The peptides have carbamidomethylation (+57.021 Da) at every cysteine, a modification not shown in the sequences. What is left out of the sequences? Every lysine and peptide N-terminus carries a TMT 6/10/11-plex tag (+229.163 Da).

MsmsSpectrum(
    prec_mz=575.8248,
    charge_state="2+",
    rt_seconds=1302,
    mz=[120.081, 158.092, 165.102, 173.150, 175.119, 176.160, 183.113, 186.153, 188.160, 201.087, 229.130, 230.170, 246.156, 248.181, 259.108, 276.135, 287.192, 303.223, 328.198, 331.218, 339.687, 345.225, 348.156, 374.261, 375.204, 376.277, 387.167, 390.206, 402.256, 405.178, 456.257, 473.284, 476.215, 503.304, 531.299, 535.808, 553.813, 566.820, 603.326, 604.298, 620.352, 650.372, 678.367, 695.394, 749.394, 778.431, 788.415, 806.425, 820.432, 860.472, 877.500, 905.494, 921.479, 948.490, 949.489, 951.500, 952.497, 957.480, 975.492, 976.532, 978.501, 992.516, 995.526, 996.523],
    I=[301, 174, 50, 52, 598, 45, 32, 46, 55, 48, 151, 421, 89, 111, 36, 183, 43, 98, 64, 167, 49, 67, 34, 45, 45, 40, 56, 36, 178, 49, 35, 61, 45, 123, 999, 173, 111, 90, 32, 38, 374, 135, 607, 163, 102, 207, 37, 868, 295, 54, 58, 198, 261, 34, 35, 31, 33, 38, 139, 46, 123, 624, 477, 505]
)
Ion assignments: 120.081: imm. F | 158.092: y1-NH3 | 175.119: y1 | 201.087: internal AE | 229.130: y2-NH3 | 230.170: intact tag | 246.156: y2 | 276.135: internal FQ | 303.223: a1 | 328.198: y3-NH3 | 331.218: b1 | 345.225: y3 | 348.156: internal AEF | 374.261: a2 | 375.204: y6²⁺ | 387.167: internal EFQ-H2O | 402.256: b2 | 405.178: internal EFQ | 456.257: y4-NH3 | 473.284: y4 | 476.215: internal AEFQ | 503.304: a3 | 531.299: b3 | 566.820: p-H2O²⁺ | 603.326: y5-NH3 | 620.352: y5 | 650.372: a4 | 678.367: b4 | 749.394: y6 | 778.431: a5 | 788.415: b5-H2O | 806.425: b5 | 820.432: y7 | 877.500: a6 | 905.494: b6 | 976.532: b7
Best candidate: TAEFQVAR [near certain, 99%]
Calculated mass: 1149.6345 Da
Bonds covered: 7 of 7
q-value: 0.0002
Neutral mass: 1149.635 Da

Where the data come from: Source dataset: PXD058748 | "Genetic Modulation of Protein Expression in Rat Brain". The sample derives from Rattus norvegicus. Sample conditions: material: whole brain. Digest: trypsin. Setup: Orbitrap Fusion, HCD.